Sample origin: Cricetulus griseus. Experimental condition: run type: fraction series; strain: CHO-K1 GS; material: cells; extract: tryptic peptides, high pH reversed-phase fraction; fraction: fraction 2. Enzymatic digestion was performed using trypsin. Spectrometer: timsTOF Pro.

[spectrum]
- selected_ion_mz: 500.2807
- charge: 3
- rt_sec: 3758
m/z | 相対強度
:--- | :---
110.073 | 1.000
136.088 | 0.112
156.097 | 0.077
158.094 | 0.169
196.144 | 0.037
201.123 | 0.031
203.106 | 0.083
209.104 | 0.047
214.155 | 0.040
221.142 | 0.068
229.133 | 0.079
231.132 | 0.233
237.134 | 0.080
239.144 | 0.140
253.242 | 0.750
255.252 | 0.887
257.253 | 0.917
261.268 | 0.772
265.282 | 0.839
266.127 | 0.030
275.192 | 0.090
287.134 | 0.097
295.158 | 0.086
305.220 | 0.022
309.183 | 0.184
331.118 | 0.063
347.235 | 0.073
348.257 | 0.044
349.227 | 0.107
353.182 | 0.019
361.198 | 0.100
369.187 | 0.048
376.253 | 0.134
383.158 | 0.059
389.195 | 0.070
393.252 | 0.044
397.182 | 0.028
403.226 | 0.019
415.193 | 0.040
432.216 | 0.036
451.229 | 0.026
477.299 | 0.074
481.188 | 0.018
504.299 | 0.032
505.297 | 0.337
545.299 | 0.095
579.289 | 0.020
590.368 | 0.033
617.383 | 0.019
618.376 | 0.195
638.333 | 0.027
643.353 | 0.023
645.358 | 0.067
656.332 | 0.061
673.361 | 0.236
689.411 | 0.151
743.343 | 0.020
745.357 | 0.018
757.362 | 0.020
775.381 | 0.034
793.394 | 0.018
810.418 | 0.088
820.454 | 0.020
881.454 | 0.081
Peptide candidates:
- (tmtpro)-AEIAHQLQER (confidence 0.99)
Modified residues: a TMTpro tag on the N-terminus; Theoretical neutral mass: 1497.8224 Da; Mass error: -1.4 ppm; Bond coverage: 7 of 9; Protein match: Mitochondrial inner membrane protein OXA1L (Oxa1l, G3HRC8); Taxon: Cricetulus griseus; Neutral mass: 1497.820 Da; Order taken from the database: Q8-R10
Ions assigned:
mz,ion
110.073,imm(H)
158.094,y1-17
287.134,y2-17
348.257,a1
376.253,b1
415.193,y3-17
432.216,y3
451.229,int EIAH
477.299,a2
505.297,b2
545.299,y4
618.376,b3
656.332,y5-17
673.361,y5
689.411,b4
793.394,y6-17
810.418,y6
881.454,y7